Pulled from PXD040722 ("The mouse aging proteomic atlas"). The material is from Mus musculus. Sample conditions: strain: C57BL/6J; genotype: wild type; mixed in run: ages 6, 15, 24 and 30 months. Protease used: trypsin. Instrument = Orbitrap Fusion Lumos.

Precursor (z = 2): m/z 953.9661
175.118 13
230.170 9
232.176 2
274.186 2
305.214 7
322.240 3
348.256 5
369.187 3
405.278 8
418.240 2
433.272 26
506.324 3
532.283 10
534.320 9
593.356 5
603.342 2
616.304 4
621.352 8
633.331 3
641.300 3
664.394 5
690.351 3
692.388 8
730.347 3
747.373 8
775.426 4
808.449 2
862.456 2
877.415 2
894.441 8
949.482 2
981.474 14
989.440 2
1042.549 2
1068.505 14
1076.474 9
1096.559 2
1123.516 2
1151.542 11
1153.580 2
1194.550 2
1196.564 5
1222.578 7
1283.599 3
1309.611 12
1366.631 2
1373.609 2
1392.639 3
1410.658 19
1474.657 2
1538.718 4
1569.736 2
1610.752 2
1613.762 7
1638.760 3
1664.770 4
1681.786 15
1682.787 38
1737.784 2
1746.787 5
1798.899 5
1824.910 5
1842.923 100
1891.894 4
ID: (tmtpro)-QTSAM(ox)SSFGGTGGGSVR - 0.99
Formula: C71[13C]7H128N22[15N]2O29S | Calculated monoisotopic mass: 1905.9175 Da | Mass error: +0.1 ppm | Protein match: Keratin, type I cytoskeletal 19 (Krt19, P19001) | Residues: 8-24 | Precursor neutral mass: 1905.918 Da | Order not shown by the fragments: G14-S15
Peaks accounted for: 175.118 -> y1 +R, 274.186 -> y2 +V, 418.240 -> y4 +GS, 532.283 -> y6 +GG, 633.331 -> y7 +T, 690.351 -> y8 +G, 747.373 -> y9 +G, 894.441 -> y10 +F, 981.474 -> y11 +S, 1068.505 -> y12 +S, 1373.609 -> y15 +SAM(ox), 1474.657 -> y16 +T, 433.272 -> b1 +(tmtpro)-Q, 534.320 -> b2 +T, 621.352 -> b3 +S, 692.388 -> b4 +A, 616.304 -> y7-17, 730.347 -> y9-17, 877.415 -> y10-17, 1151.542 -> y13-64, 1222.578 -> y14-64, 1309.611 -> y15-64, 1410.658 -> y16-64, 603.342 -> b3-18, 775.426 -> b5-64, 862.456 -> b6-64, 1096.559 -> b8-64, 1153.580 -> b9-64, 1569.736 -> b15-64, 405.278 -> a1, 506.324 -> a2, 593.356 -> a3, 664.394 -> a4, 305.214 -> intact tag